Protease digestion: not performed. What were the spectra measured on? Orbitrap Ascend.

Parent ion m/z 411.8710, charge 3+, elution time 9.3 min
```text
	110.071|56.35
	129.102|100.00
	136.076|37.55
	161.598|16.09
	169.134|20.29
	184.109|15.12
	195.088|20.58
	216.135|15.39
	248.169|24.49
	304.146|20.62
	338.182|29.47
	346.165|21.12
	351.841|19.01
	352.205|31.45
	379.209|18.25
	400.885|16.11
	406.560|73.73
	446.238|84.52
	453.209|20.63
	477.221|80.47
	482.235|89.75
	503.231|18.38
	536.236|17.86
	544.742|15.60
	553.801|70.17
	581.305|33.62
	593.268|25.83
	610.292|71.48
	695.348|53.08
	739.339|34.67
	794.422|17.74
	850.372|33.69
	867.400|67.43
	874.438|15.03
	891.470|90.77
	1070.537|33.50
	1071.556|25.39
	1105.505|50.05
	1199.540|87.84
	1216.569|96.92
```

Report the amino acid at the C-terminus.
That is tyrosine (Y).

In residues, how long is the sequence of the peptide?
Residue count: 10.

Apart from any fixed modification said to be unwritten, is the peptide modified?
No, none.

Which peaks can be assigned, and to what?
immonium H	110.071
immonium Y	136.076
b(3)^2	184.109
b(5)-NH3^2	304.146
y(4)	482.235
y(9)-NH3^2	544.742
y(5)-NH3	593.268
y(5)	610.292
y(6)	739.339
y(7)-NH3	850.372
y(7)	867.400
y(9)	1105.505

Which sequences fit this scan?
KTHQEQGRSY
Chance of being right: 99%
Looks chimeric with: KSKPVNKDRY (3+), giving b(2) 216.135, y(2) 338.182, y(3) 453.209, y(4) 581.305, y(5) 695.348, y(6) 794.422, y(7) 891.470